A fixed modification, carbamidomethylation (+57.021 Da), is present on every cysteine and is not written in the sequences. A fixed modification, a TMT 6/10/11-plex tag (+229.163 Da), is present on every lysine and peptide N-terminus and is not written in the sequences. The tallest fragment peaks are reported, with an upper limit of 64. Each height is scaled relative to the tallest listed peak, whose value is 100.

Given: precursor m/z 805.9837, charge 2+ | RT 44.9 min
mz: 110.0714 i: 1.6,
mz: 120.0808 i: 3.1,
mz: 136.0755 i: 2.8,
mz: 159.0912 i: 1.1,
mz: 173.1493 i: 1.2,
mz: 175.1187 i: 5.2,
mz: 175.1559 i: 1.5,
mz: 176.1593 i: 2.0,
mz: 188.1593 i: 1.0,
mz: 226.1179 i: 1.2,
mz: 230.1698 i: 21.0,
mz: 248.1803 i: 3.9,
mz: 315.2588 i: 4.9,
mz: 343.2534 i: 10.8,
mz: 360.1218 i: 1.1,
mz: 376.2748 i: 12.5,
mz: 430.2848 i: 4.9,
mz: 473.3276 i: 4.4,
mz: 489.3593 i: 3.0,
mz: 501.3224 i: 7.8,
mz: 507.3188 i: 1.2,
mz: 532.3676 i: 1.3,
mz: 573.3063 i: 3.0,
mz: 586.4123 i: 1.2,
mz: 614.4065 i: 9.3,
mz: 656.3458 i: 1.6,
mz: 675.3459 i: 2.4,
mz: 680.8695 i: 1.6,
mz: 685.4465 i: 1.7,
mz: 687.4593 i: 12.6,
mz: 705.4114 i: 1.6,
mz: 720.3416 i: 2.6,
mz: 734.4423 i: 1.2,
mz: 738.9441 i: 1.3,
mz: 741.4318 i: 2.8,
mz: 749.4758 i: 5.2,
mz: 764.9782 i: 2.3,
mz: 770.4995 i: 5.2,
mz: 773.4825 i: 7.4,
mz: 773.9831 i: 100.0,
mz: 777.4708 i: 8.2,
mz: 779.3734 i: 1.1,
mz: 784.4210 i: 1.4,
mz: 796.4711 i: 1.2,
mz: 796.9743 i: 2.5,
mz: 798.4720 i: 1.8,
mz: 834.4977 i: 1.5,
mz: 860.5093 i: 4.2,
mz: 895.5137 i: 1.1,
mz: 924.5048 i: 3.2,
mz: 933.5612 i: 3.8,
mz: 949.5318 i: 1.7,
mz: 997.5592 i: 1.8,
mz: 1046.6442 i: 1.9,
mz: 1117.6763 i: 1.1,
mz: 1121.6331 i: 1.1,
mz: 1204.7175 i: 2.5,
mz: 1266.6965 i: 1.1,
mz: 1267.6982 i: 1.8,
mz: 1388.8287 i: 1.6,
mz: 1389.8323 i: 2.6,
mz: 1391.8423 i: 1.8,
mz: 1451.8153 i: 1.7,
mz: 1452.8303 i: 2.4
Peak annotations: 773.9831 precursor-CH4SO++ | 230.1698 cleaved tag | 687.4593 y4 | 376.2748 y1 | 343.2534 b1 | 614.4065 b4 | 777.4708 b5 | 501.3224 b3 | 770.4995 y5-CH4SO | 749.4758 a5 | 315.2588 a1 | 430.2848 b2 | 473.3276 a3 | 860.5093 b6-CH4SO | 933.5612 y6-CH4SO | 924.5048 b6 | 489.3593 y2 | 136.0755 Y immonium | 796.9743 precursor-H2O++ | 1204.7175 y9-CH4SO | 1046.6442 y7-CH4SO | 997.5592 y6 | 834.4977 y5 | 586.4123 a4 | 1117.6763 y8-CH4SO
Peptide matches: {"LSALYM[Oxidation]PTLK": "99%"}
Formula: C69[13C]8H129N13[15N]2O19S
Explained intensity: 75%
Bonds covered: 8 of 9
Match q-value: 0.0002
Source protein: Proline--tRNA ligase (proS, A0A6P1ZGF5)
Organism: Oceanidesulfovibrio marinus
Measured neutral mass: 1609.953 Da
Order not fixed by the main ion series: P7-T8

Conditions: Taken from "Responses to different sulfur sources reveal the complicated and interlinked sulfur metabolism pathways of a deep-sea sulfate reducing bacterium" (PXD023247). Sampled organism(s): Oceanidesulfovibrio marinus. Recorded for this sample: run type: fraction series; strain: CS1; material: cells. The protease here was trypsin. Acquisition details: instrument Q Exactive Plus, fragmentation HCD.